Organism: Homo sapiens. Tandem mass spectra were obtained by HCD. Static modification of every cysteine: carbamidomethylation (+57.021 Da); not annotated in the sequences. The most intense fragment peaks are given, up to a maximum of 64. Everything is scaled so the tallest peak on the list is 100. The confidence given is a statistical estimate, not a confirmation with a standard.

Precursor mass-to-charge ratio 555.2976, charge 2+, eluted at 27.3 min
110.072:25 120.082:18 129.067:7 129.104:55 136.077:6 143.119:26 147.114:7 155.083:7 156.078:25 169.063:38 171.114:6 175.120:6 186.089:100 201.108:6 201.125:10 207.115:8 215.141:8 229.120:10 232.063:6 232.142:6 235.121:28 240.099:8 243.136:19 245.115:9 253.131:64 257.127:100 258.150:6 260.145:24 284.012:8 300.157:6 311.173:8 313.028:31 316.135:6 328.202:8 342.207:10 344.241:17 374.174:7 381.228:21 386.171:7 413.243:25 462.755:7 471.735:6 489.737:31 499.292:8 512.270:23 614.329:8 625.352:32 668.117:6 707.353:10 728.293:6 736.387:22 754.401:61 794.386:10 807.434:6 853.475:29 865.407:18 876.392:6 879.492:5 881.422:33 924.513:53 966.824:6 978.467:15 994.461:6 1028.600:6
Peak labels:
mz,ion
156.078,y1 +H
253.131,y2 +P
381.228,y3 +K
512.270,y4 +M
625.352,y5 +L
754.401,y6 +E
853.475,y7 +V
924.513,y8 +A
462.755,y8^2
186.089,b2 +GQ
257.127,b3 +A
235.121,y2-H2O
736.387,y6-H2O
169.063,b2-NH3
240.099,b3-NH3
143.119,internal-AV-CO
171.114,internal-AV
201.125,internal-VE-CO
215.141,internal-EL-CO
229.120,internal-VE
243.136,internal-EL
260.145,internal-MK
300.157,internal-AVE
342.207,internal-VEL
413.243,internal-AVEL
110.072,imm. H
Possible peptides:
* GQAVELMKPH, 99%
PTMs: none; Theoretical neutral mass: 1108.5699 Da; Backbone bonds with an ion: 8 of 9; Precursor neutral mass: 1108.581 Da; Order not shown by the fragments: G1-Q2